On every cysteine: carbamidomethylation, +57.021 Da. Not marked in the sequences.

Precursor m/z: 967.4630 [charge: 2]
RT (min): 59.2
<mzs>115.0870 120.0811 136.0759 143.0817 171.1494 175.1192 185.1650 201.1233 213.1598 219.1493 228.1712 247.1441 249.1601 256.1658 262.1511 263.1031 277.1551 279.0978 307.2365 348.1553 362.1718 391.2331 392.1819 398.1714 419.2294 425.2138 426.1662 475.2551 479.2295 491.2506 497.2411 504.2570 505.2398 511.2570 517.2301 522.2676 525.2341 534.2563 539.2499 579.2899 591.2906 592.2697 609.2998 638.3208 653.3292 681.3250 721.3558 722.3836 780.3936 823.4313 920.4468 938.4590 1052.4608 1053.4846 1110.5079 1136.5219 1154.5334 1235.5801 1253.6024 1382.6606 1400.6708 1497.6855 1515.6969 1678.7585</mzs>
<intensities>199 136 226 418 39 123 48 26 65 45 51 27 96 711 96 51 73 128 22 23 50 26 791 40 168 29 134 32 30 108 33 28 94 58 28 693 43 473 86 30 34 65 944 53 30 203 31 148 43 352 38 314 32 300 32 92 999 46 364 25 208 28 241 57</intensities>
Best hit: [Carbamyl]-VLYDFVTDDTISPYSR
How sure: good
Modified residues: carbamylation on the N-terminus; Elemental formula: C87H128N20O30; Mass error: +0.5 ppm; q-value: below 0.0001; Protein match: Sphingolipid delta(4)-desaturase DES1 (Degs1, O09005); Residues: 296-311; Measured neutral mass: 1932.911 Da; Stretches of unproven order: none
Identified fragments: a1 = 115.0870 | immonium F = 120.0811 | immonium Y = 136.0759 | b1 = 143.0817 | y1 = 175.1192 | internal VT = 201.1233 | internal FV-CO = 219.1493 | a2 = 228.1712 | internal FV = 247.1441 | internal LY-CO = 249.1601 | b2 = 256.1658 | y2 = 262.1511 | internal DF = 263.1031 | internal LY = 277.1551 | internal YD = 279.0978 | internal SPY = 348.1553 | internal DFV = 362.1718 | a3 = 391.2331 | internal LYD = 392.1819 | b3 = 419.2294 | y3 = 425.2138 | internal YDF = 426.1662 | y4-H2O = 504.2570 | y4-NH3 = 505.2398 | y4 = 522.2676 | internal YDFV = 525.2341 | b4 = 534.2563 | internal LYDF = 539.2499 | y5-H2O = 591.2906 | y5-NH3 = 592.2697 | y5 = 609.2998 | a5 = 653.3292 | b5 = 681.3250 | y6 = 722.3836 | b6 = 780.3936 | y7 = 823.4313 | y8-H2O = 920.4468 | y8 = 938.4590 | y9 = 1053.4846 | y10-H2O = 1136.5219 | y10 = 1154.5334 | y11-H2O = 1235.5801 | y11 = 1253.6024 | y12-H2O = 1382.6606 | y12 = 1400.6708 | y13-H2O = 1497.6855 | y13 = 1515.6969 | y14 = 1678.7585

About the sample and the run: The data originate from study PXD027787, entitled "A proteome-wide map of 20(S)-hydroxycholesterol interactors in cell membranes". Organism(s): Mus musculus. Experimental condition: strain: NIH3T3; material: cell lysate; extract: biotinylated 20(S)-hydroxycholesterol probe pulldown. Digest: trypsin. Acquired with HCD fragmentation.